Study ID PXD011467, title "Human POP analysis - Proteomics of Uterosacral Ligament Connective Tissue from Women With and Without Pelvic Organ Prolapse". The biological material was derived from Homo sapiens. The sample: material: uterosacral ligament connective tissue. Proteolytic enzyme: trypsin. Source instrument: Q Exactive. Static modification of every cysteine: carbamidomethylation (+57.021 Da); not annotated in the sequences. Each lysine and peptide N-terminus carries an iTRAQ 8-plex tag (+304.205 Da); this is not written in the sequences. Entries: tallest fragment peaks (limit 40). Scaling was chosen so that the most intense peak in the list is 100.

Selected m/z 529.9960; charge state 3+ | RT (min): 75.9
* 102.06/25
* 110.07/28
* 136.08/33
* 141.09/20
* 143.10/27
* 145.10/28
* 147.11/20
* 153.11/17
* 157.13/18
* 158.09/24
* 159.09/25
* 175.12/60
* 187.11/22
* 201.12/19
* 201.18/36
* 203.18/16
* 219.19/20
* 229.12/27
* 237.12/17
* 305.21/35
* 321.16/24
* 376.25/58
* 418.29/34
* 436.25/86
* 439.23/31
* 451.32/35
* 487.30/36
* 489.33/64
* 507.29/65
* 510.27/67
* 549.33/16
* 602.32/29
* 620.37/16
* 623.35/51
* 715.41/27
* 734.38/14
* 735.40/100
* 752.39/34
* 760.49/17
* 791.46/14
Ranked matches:
  ALLTGLLDLQAR [0.99]
Modifications: only the fixed ones | Calculated mass: 1586.9662 Da | Share of listed intensity explained: 24% | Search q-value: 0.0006 | Protein match: 4-aminobutyrate aminotransferase, mitochondrial (ABAT, P80404) | Organism: Homo sapiens | Observed mass: 1586.966 Da | Order not shown by the fragments: L3-G5, L9-A11
Fragment matches:
- 158.09: y1-NH3
- 175.12: y1
- 376.25: b1
- 487.30: y4
- 489.33: b2
- 602.32: y5
- 715.41: y6
- 760.49: b5